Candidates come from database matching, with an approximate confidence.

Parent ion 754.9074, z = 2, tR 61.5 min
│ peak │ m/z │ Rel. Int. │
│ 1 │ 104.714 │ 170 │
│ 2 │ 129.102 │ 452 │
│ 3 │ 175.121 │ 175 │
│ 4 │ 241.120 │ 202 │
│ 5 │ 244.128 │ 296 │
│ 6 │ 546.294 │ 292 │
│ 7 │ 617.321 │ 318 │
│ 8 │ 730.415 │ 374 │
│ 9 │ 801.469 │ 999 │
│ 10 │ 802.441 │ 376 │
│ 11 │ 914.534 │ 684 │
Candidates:
#1 KDTSYIALASNAVR, probability 90%
Modified residues: none | Molecular formula: C65H109N19O22 | Calculated monoisotopic mass: 1507.7995 Da | Bond coverage: 6 of 13 | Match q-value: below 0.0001 | Source protein: NADH oxidase (nox, A0A0H2UQZ4) | Position in protein: 304-317 | Organism: Streptococcus pneumoniae | Neutral mass: 1507.800 Da | Residues whose order the peaks leave open: K1-D2, T3-Y5, I6-A7, S10-V13
Annotation: 175.12 -> y1, 244.13 -> b2, 546.29 -> y5, 617.32 -> y6, 730.42 -> y7, 914.53 -> y9

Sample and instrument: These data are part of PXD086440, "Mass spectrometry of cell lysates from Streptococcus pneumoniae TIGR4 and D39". Organisms in this study: Streptococcus pneumoniae TIGR4 and Streptococcus pneumoniae D39. Sample conditions: strain: D39; genotype: wild type; material: cell lysate; extract: size-exclusion fractions 4-5, >10 kDa, SDS-PAGE band. The digesting enzyme was trypsin. Spectrometer: Q Exactive HF.